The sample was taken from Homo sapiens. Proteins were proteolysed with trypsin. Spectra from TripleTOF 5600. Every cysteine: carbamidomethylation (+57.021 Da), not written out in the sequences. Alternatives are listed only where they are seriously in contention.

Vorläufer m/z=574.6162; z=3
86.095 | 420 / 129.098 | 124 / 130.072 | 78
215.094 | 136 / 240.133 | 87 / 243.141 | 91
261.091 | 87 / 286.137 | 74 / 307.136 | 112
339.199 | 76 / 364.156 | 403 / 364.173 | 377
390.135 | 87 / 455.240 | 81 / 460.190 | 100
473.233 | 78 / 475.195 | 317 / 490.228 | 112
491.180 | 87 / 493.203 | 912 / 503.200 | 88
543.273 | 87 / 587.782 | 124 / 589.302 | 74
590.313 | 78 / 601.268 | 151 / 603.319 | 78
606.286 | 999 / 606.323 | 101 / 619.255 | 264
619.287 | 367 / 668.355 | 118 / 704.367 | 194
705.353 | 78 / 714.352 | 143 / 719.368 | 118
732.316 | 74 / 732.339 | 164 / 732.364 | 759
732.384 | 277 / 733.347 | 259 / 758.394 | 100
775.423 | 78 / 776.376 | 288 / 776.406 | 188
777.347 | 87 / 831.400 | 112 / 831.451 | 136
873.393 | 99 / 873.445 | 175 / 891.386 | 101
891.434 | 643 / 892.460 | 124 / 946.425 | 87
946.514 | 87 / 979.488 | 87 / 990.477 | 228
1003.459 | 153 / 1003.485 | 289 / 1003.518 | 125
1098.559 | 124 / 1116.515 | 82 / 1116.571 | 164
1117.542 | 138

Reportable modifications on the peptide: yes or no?
Negative.

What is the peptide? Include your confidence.
KTEMEIVDGLIEGCK
Estimated confidence: 0.99

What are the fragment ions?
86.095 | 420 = L/I immonium / 129.098 | 124 = ? / 130.072 | 78 = ?
215.094 | 136 = ? / 240.133 | 87 = ? / 243.141 | 91 = ?
261.091 | 87 = internal-EM / 286.137 | 74 = ? / 307.136 | 112 = ?
339.199 | 76 = ? / 364.156 | 403 = ? / 364.173 | 377 = y3
390.135 | 87 = internal-EME / 455.240 | 81 = ? / 460.190 | 100 = internal-IEGC
473.233 | 78 = ? / 475.195 | 317 = y4-H2O / 490.228 | 112 = b4
491.180 | 87 = internal-TEME / 493.203 | 912 = y4 / 503.200 | 88 = ?
543.273 | 87 = ? / 587.782 | 124 = ? / 589.302 | 74 = ?
590.313 | 78 = ? / 601.268 | 151 = b5-H2O / 603.319 | 78 = ?
606.286 | 999 = y5 / 606.323 | 101 = b11-H2O++ / 619.255 | 264 = ?
619.287 | 367 = b5 / 668.355 | 118 = ? / 704.367 | 194 = a6
705.353 | 78 = ? / 714.352 | 143 = b6-H2O / 719.368 | 118 = y6
732.316 | 74 = ? / 732.339 | 164 = ? / 732.364 | 759 = b6
732.384 | 277 = ? / 733.347 | 259 = ? / 758.394 | 100 = y7-H2O
775.423 | 78 = ? / 776.376 | 288 = ? / 776.406 | 188 = y7
777.347 | 87 = ? / 831.400 | 112 = ? / 831.451 | 136 = ?
873.393 | 99 = ? / 873.445 | 175 = ? / 891.386 | 101 = ?
891.434 | 643 = y8 / 892.460 | 124 = ? / 946.425 | 87 = ?
946.514 | 87 = ? / 979.488 | 87 = ? / 990.477 | 228 = y9
1003.459 | 153 = ? / 1003.485 | 289 = b9 / 1003.518 | 125 = ?
1098.559 | 124 = b10-H2O / 1116.515 | 82 = ? / 1116.571 | 164 = b10
1117.542 | 138 = ?